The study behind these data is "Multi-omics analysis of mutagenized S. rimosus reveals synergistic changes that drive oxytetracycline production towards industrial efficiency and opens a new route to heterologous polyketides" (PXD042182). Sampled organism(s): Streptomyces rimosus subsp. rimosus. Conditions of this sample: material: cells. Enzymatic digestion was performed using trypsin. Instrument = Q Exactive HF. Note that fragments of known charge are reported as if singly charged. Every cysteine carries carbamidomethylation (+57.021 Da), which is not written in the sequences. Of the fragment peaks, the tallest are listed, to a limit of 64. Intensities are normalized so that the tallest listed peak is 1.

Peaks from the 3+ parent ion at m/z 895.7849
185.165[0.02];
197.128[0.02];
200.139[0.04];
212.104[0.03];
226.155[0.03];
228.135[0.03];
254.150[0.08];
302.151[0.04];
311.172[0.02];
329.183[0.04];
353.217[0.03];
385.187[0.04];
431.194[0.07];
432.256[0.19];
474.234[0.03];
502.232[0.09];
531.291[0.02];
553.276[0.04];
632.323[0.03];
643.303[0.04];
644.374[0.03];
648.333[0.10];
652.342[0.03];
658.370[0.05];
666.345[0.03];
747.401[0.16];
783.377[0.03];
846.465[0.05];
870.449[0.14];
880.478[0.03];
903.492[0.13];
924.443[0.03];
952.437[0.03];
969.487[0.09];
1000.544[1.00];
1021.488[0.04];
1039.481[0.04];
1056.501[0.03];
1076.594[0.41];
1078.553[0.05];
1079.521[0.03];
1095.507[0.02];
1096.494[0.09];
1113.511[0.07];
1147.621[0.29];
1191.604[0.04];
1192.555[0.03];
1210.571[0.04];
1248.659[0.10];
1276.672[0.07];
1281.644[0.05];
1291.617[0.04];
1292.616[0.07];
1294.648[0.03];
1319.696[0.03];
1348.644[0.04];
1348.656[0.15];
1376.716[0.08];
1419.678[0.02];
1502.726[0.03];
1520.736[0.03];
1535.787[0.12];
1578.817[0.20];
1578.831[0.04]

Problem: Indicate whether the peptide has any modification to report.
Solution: None.

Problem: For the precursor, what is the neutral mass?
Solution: Using (m/z − 1.00728) × 3, the mass is 2684.333 Da.

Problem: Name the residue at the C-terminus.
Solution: Arginine (R).

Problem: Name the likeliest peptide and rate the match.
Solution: QVVDHFGWSGPVGATFPGVVTDGVTR [99%]

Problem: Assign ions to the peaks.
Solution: internal PV at 197.128, a2 at 200.139, b2 at 228.135, internal GPV at 254.150, internal FPG at 302.151, internal GPVG at 311.172, internal VGAT at 329.183, internal PGVV at 353.217, y4 at 432.256, y6 at 648.333, y7 at 747.401, b7 at 783.377, y8 at 846.465, y9 at 903.492, b8-NH3 at 952.437, y10 at 1000.544, b9-NH3 at 1039.481, b9 at 1056.501, b10-H2O at 1095.507, b10-NH3 at 1096.494, b10 at 1113.511, y11 at 1147.621, b11-H2O at 1192.555, b11 at 1210.571, y12 at 1248.659, b12-H2O at 1291.617, b12-NH3 at 1292.616, y13 at 1319.696, b13-H2O at 1348.644, y14 at 1376.716, b14-H2O at 1419.678, b15-H2O at 1520.736

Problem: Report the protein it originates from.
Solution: Polyphosphate glucokinase (ppgK, A0ABY3YZ11), residues 49 to 74.

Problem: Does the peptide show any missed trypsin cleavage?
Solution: None.